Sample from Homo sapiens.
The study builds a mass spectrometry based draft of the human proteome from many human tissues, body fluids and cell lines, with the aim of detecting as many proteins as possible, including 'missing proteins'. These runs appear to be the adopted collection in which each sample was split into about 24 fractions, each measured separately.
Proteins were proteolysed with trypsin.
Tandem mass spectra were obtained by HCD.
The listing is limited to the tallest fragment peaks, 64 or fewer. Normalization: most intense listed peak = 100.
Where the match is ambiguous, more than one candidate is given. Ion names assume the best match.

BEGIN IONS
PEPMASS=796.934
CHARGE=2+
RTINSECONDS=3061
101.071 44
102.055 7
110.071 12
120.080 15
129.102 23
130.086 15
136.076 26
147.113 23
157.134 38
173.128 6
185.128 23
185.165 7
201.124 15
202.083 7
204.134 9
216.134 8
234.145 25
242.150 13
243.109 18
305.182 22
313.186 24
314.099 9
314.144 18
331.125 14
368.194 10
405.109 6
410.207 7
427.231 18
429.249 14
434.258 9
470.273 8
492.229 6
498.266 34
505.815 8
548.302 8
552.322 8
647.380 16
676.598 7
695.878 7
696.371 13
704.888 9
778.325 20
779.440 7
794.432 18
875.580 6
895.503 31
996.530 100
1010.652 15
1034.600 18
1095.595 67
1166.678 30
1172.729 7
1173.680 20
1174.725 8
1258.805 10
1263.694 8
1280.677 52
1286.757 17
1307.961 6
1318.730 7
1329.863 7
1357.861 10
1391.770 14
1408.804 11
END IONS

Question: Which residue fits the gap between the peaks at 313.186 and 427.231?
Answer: Measured gap 114.045 versus residue mass 114.043: a match to asparagine (N).

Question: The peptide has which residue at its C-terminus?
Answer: K = lysine.

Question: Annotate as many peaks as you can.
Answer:
ion	m/z
y_1	147.113
y_3	434.258
y_4	548.302
y_6	794.432
y_8	996.530
y_9	1095.595
y_11	1280.677
b_2	185.128
b_3	313.186
b_4	427.231
b_5	498.266
y_1-H2O	129.102
y_1-NH3	130.086
b_4-NH3	410.207
a_2	157.134
a_5	470.273
internal VT-CO	173.128
internal VT	201.124
internal LQ	242.150
internal QN	243.109
internal QNA	314.144
imm. Q	101.071
imm. F	120.080

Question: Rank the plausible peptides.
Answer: ALQNAVTTFVNRMK
Assignment confidence: 99%

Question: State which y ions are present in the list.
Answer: y1, y3, y4, y6, y8, y9 and y11.